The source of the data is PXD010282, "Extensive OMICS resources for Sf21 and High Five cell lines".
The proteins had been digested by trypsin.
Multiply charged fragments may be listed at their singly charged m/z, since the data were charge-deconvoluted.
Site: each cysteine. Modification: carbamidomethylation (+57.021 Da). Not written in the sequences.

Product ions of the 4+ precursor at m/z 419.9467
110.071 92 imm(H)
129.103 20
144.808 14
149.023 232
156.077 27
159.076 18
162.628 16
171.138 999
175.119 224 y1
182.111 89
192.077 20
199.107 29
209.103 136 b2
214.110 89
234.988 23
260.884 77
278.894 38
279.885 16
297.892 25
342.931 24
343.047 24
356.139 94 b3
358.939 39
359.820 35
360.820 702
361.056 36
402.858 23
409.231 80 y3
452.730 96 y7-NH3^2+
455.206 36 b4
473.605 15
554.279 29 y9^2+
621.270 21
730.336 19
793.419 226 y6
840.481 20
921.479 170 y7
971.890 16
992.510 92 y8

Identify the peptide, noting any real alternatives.
AHM[+15.9949]VDDAQNNRPHR [almost certain]

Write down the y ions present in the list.
y1, y3, y6, y7, y8 and y9.

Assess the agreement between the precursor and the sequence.
-1.2 ppm, based on a calculated m/z of 419.9472.